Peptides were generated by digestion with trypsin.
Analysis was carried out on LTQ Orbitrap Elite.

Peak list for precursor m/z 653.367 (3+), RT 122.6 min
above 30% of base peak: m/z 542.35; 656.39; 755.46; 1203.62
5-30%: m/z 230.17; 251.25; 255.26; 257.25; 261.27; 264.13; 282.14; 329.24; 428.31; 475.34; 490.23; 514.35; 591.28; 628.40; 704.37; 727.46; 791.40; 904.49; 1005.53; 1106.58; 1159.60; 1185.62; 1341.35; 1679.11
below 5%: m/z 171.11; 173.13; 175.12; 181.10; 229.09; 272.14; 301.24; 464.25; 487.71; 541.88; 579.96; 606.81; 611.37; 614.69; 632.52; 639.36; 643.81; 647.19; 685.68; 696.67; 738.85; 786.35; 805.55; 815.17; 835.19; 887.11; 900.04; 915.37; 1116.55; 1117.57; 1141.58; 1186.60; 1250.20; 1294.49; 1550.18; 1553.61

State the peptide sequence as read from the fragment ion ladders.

The precursor has m/z 653.367 and charge 3+, which gives a neutral mass of 1957.079 Da.

y ladder as read from the C-terminus, with water plus a proton (19.018) as the base:
y1 175.12: +156.10 = R
y 490.23: +315.11 = maybe E + W; order not shown
y 591.28: +101.05 = T
y 704.37: +113.09 = L/I
y 791.40: +87.03 = S
y 904.49: +113.09 = L/I
y 1005.53: +101.04 = T
y 1106.58: +101.05 = T
y 1203.62: +97.04 = P
Difference between MH+ and the last y ion: 754.47 = an unread stretch

With a proton (1.007) as the starting point, the b ladder from the N-terminus reads:
b1 329.24: +328.23 = V with the terminal +229.16
b2 428.31: +99.07 = V
b3 542.35: +114.04 = N
b4 656.39: +114.04 = N
b5 755.46: +99.07 = V

The steps fix [TMT6plex]-VVNNVPTTLSLT(315.11 Da)R, where a mass stands for residues that they leave open. Mass does not tell L from I, so L stands for either.

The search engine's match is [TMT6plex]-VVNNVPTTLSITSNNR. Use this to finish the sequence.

315.11 Da is SNN, whose residues add up to 315.118.
Peptide mass: 1957.080 Da (calculated).

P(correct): 0.99
Fragment assignments:
y1 175.12
int(NN) 229.09
intact tag 230.17
y2-NH3 272.14
a1 301.24
b1 329.24
b2 428.31
y4 490.23
a3 514.35
b3 542.35
y5 591.28
a4 628.40
b4-NH3 639.36
b4 656.39
y6 704.37
a5 727.46
b5 755.46
y7 791.40
y8 904.49
y9 1005.53
y10 1106.58
y11-H2O 1185.62
y11-NH3 1186.60
y11 1203.62